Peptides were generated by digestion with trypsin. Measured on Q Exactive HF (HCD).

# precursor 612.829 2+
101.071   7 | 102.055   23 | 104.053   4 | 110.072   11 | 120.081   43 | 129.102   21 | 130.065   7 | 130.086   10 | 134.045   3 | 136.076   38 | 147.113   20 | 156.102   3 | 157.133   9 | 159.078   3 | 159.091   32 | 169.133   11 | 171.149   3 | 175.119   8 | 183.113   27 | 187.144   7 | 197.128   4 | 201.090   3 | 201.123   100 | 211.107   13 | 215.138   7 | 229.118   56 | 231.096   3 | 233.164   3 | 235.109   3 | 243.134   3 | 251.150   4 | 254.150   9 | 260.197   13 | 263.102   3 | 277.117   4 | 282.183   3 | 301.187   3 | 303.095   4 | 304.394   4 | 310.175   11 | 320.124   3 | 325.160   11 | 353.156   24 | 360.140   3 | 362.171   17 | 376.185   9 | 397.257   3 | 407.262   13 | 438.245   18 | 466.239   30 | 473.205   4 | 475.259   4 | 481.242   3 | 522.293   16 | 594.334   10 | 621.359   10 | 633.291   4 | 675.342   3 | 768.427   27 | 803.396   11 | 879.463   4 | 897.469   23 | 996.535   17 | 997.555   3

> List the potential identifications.
1. EVVEFVDFLK (0.99)

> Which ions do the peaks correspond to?
201.123 = a2, 229.118 = b2, 120.081 = immonium F, 768.427 = y6, 102.055 = a1, 897.469 = y7, 129.102 = y1-H2O, 147.113 = y1, 362.171 = int(FVD), 996.535 = y8, 522.293 = y4, 260.197 = y2, 211.107 = b2-H2O, 407.262 = y3, 310.175 = b3-H2O, 621.359 = y5, 130.086 = y1-NH3, 376.185 = int(VEF), 277.117 = int(EF), 879.463 = y7-H2O, 263.102 = int(DF), 235.109 = int(DF-CO)

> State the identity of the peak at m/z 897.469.
Peak m/z 897.469 -> y7: the last 7 residues (EFVDFLK), charge 1+.

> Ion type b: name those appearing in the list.
b2.

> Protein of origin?
AAA+ ATPase domain-containing protein (PCOR1329_LOCUS22115, A0ABN9RMN8, Prorocentrum cordatum), residues 310 to 319.